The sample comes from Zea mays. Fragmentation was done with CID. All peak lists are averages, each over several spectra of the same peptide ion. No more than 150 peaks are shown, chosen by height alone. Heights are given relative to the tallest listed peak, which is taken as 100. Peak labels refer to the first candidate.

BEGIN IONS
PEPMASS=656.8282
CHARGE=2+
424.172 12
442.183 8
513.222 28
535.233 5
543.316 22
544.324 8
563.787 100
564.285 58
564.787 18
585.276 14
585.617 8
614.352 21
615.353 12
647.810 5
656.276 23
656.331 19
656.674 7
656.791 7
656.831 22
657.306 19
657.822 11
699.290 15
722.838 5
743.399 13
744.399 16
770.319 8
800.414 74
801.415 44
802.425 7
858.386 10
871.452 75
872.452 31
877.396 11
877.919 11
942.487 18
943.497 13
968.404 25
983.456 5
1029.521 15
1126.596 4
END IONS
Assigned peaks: {"543.32": "y5", "614.35": "y6", "743.40": "y7", "800.41": "y8", "871.45": "y9", "942.49": "y10", "1029.52": "y11", "563.79": "y12++", "442.18": "b5", "513.22": "b6", "699.29": "b8", "770.32": "b9", "424.17": "b5-H2O", "647.81": "precursor-H2O++", "544.32": "y5 M+1", "564.29": "y12++ M+1", "564.79": "y12++ M+2", "615.35": "y6 M+1", "801.42": "y8 M+1", "802.43": "y8 M+2", "872.45": "y9 M+1", "943.50": "y10 M+1"}
Top hit: ADPSAAGEAPAVTR (prob. 99%)
Modified residues: none
Monoisotopic mass: 1311.6419 Da
Stretches of unproven order: A1-D2, P10-R14